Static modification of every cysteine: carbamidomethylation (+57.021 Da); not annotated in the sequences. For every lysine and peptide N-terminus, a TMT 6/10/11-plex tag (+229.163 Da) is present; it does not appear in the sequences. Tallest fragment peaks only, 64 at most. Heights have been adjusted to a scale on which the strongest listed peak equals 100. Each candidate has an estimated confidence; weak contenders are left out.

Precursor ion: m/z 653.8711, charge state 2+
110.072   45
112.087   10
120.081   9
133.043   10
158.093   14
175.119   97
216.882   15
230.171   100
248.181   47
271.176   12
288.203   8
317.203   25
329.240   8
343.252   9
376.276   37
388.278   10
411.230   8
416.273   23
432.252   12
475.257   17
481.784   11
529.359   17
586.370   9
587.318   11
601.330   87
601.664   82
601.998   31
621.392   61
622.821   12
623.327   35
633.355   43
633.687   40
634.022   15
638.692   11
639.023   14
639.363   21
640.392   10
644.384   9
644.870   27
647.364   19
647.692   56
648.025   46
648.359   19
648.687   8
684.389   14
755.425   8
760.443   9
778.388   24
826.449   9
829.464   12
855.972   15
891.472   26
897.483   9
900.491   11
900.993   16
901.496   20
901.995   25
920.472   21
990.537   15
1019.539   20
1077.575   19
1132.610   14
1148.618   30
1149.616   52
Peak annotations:
y(1) +R	175.119
y(2) +I	288.203
y(7)	778.388
y(8) +I	891.472
y(9) +V	990.537
b(1) +S	317.203
b(2) +V	416.273
b(3) +I	529.359
b(6) +GSS	760.443
b(7) +C	920.472
b(8) +V	1019.539
y(1)-NH3	158.093
y(2)-NH3	271.176
a(2)	388.278
precursor-H2O^2	644.870
R-NH3 immonium	112.087
C(cam) immonium	133.043
intact tag	230.171
Proposed sequence: SVIGSSCVIR (prob. 99%)
Mods: only the fixed ones
Calculated mass: 1305.7278 Da
Taxon: Rattus norvegicus

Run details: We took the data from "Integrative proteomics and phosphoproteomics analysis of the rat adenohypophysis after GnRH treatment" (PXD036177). Material from Rattus norvegicus was analysed. Experimental condition: material: adenohypophysis; multiplexed conditions: negative control and GnRH (gonadorelin) treated. The protease here was trypsin. These are HCD spectra acquired on Q Exactive HF.